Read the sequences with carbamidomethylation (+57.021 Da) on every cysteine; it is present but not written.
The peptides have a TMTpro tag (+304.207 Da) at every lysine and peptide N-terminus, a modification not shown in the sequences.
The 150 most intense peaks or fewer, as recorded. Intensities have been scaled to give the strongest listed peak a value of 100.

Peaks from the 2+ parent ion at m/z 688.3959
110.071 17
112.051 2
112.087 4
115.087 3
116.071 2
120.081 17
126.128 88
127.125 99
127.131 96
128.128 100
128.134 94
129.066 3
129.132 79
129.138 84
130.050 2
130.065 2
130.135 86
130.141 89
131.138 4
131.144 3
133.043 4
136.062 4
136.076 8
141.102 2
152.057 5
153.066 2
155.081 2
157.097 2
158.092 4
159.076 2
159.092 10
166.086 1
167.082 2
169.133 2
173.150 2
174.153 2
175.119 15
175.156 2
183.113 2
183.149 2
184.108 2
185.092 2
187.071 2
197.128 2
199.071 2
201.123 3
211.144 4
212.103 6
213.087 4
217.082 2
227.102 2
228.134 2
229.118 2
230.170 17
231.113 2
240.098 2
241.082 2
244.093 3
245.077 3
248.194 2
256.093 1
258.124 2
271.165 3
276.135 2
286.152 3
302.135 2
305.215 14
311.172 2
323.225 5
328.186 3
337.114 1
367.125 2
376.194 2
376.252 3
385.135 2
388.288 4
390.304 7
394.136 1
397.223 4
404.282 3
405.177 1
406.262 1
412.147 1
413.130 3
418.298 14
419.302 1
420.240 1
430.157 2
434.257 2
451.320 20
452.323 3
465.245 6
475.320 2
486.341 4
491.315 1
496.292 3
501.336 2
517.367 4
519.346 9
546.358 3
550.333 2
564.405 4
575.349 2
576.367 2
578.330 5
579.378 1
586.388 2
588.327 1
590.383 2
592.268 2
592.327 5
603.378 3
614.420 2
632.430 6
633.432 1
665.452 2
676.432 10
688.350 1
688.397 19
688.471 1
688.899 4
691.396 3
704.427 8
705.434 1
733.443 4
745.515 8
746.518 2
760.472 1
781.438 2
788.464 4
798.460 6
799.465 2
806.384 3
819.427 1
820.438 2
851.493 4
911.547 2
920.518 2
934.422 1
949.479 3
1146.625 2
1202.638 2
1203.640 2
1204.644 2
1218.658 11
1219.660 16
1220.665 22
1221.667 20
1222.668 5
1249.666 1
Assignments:
  112.087 immonium R-17
  126.128 reporter ion
  127.125 reporter ion
  127.131 reporter ion
  128.128 reporter ion
  128.134 reporter ion
  129.132 reporter ion
  129.138 reporter ion
  130.135 reporter ion
  130.141 reporter ion
  131.138 reporter ion
  131.144 reporter ion
  133.043 immonium C(cam)
  158.092 y1-17
  159.092 immonium W
  175.119 y1
  286.152 y3-17
  305.215 whole tag
  465.245 b1
  550.333 a2
  578.330 b2
  588.327 y5
  688.397 prec(2+)
  688.899 prec(2+)+i
  760.472 a4
  781.438 y7-17
  788.464 b4
  798.460 y7
  799.465 y7+i
  911.547 y8
Call: CIPLWVGAR (0.90)
Modifications: only the fixed ones
Chemical formula: C57[13C]7H103N15[15N]2O14S
Mass error: +0.4 ppm
Share of listed intensity explained: 67%
Bonds covered: 4 of 8
Source protein: BOS complex subunit TMEM147 (TMEM147, Q9BVK8)
Protein positions: 116-124
Organism: Homo sapiens
Neutral mass: 1374.777 Da
Order taken from the database: P3-L4, W5-A8
Apparently also in the isolation window: ASEVEEILDGNDEKYK [z=4] - y1 451.320, b3 592.327, b4 691.396, b5 820.438, b6 949.479

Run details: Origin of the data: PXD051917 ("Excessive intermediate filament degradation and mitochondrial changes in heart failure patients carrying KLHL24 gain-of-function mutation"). The specimen is from Homo sapiens. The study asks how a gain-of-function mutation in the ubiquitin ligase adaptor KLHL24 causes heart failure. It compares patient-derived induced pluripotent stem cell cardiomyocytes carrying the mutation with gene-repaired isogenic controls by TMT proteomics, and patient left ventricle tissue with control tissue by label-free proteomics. The digest was prepared with trypsin. Fragmentation was carried out by HCD, with Orbitrap Exploris 480 as the instrument.